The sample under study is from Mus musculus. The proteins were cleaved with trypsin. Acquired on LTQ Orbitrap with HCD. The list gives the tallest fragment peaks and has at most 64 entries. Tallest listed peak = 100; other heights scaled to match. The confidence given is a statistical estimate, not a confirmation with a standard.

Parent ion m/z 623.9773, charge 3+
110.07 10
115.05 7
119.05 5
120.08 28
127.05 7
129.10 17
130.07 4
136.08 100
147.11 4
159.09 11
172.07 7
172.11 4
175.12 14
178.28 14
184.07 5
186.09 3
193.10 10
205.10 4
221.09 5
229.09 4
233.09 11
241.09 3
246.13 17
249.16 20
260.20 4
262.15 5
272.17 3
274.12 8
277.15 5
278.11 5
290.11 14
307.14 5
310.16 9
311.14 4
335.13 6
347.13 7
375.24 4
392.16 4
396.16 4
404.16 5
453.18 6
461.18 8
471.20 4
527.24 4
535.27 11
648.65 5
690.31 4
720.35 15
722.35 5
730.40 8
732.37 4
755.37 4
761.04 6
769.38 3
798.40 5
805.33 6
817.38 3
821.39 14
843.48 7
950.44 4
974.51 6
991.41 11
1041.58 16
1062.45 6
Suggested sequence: YLKLWDTETGQC[+57.0215]ISR
Confidence: 0.99
Formula: C82H128N22O26S
Monoisotopic mass: 1868.9091 Da
Precursor error: +0.5 ppm
Matched intensity: 35%
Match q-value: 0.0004
From protein: Pre-mRNA-processing factor 17 (Cdc40, Q9DC48)
Species: Mus musculus
Stretches of unproven order: Y1-L2, K3-T7, G10-Q11
Peak labels: imm(Y) at 136.08 | imm(W) at 159.09 | y1 at 175.12 | a2 at 249.16 | y2 at 262.15 | b2 at 277.15 | y3 at 375.24 | y4 at 535.27 | y6 at 720.35 | y7 at 821.39 | y8 at 950.44